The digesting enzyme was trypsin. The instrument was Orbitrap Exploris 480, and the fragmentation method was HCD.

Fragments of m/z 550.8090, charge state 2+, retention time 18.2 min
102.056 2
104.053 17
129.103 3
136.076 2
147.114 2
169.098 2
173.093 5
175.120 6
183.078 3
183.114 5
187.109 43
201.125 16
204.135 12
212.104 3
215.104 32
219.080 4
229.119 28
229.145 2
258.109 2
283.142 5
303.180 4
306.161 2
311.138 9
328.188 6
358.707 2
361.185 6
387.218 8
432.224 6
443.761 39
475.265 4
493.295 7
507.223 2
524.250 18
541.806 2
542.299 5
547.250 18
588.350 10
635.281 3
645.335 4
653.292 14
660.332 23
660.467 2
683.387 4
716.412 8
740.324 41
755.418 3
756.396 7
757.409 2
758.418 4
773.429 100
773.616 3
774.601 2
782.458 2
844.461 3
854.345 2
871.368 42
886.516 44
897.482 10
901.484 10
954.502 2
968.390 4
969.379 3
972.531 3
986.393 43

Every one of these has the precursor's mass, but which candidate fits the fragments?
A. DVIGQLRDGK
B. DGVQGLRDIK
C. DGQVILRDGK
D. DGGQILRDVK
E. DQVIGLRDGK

A

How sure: 0.99
Interpreted peaks: y1 147.11, y2 204.14, y4 475.27, y5 588.35, y6 716.41, y6(2+) 358.71, y7 773.43, y7(2+) 387.22, y8 886.52, y8(2+) 443.76, y9(2+) 493.30, b2 215.10, b3 328.19, b7 782.46, b8 897.48, b9 954.50, y1-H2O 129.10, y7-H2O 755.42, a2 187.11, precursor-H2O(2+) 541.81, precursor-NH3(2+) 542.30
Apparently also in the isolation window: IDMSEYGER, 2+, precursor 550.24. Ions: y1 175.12, b2 229.12, y3 361.19, y4 524.25, y5 653.29, y6 740.32, y7 871.37, y8 986.39